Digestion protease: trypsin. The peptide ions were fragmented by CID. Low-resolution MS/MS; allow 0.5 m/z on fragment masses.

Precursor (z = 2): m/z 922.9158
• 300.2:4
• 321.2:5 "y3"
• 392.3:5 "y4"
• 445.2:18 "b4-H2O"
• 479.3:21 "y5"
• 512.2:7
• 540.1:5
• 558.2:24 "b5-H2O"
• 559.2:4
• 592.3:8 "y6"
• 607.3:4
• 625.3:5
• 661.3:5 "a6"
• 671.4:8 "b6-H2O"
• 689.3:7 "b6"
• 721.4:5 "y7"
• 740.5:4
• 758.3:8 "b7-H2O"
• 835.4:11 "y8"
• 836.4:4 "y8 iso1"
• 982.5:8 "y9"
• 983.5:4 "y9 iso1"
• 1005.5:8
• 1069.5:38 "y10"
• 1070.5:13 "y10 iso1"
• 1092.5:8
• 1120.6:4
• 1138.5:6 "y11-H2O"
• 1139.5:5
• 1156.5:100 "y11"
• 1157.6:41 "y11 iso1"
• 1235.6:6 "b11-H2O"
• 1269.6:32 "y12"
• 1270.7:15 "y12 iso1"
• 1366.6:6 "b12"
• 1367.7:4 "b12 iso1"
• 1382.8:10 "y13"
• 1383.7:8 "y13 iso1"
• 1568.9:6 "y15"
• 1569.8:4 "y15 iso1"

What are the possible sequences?
EM(ox)GELLSSM(ox)NEISASSK, probability 0.99

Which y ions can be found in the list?
y3, y4, y5, y6, y7, y8, y9, y10, y11, y12, y13 and y15.

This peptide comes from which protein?
McpB (mcpB, Q6URI6, Bdellovibrio bacteriovorus), residues 442 to 458; the same sequence is also encoded elsewhere (other genes: 1).

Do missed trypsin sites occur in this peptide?
None present.